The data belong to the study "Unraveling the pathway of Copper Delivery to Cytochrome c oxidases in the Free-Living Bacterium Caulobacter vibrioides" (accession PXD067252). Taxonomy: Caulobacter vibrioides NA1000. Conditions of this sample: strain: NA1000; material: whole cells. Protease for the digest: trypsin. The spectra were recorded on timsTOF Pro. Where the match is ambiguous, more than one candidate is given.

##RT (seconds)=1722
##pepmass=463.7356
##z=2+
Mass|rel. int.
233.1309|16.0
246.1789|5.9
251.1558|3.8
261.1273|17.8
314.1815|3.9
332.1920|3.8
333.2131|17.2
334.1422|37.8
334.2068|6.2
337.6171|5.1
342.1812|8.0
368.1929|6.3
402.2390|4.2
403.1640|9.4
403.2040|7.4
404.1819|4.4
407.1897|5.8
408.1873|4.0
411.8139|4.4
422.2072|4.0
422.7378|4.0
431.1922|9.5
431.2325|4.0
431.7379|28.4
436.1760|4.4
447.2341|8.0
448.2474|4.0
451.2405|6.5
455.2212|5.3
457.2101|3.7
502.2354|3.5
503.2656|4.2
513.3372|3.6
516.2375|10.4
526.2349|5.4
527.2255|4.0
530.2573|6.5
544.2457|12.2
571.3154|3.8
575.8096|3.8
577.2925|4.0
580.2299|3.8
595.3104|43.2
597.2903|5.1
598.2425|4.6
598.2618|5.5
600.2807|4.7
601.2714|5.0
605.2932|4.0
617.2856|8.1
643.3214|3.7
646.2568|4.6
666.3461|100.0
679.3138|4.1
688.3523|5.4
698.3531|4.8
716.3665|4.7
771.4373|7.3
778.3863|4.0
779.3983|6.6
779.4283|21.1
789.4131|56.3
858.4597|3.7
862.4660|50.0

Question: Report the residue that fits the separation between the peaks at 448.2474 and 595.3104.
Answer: Taking the difference yields 147.0630, in agreement with phenylalanine (F), residue mass 147.0684.

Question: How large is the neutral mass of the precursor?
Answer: The m/z less the proton mass (1.00728), all multiplied by 2, is 925.457 Da.

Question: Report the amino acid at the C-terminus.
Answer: Lysine, K.

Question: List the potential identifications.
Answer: M[+15.9949]LAFDSVK, 99%

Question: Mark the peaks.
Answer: y2 (246.1789), y3 (333.2131), y4 (448.2474), y5 (595.3104), y6 (666.3461), y7 (779.4283), b2 (261.1273), y5-H2O (577.2925), b5-CH4SO (530.2573), b7-CH4SO (716.3665), a2 (233.1309), precursor-CH4SO++ (431.7379), precursor-NH3++ (455.2212), internal AFD (334.1422)